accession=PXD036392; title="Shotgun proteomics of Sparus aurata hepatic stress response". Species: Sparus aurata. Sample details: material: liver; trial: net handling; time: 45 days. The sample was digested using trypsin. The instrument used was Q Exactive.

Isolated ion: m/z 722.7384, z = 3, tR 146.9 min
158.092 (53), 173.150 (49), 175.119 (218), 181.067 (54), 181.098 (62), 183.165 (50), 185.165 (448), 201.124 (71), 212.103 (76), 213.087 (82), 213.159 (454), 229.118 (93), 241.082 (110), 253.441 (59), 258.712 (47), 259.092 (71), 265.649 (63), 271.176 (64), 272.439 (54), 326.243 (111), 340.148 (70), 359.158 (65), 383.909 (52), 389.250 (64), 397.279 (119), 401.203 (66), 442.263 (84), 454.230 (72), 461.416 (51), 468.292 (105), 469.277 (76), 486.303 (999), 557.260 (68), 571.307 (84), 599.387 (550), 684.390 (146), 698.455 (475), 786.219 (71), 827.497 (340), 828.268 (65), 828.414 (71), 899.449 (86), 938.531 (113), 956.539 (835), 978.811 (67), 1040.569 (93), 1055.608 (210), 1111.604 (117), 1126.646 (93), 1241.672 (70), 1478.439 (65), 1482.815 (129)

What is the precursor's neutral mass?
2165.193 Da, found by subtracting 1.00728 from the m/z and multiplying the difference by 3.

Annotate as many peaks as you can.
175.119	y1
389.250	y3
486.303	y4
599.387	y5
698.455	y6
827.497	y7
956.539	y8
1055.608	y9
1126.646	y10
1241.672	y11
1482.815	y13
213.159	b2
326.243	b3
397.279	b4
684.390	b7
1040.569	b10
1111.604	b11
158.092	y1-NH3
271.176	y2-NH3
468.292	y4-H2O
469.277	y4-NH3
938.531	y8-H2O
185.165	a2
201.124	internal VE-CO
229.118	internal VE
241.082	internal EE-H2O
259.092	internal EE
359.158	internal ASAE
401.203	internal SAEL

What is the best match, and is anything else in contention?
VIIASAELQDAVEEVLPTLR [firm, 99%]

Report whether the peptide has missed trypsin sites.
Count: 0.

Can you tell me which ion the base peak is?
The ion observed at m/z 486.303 is y4. It represents the last 4 residues (PTLR), charge 1+.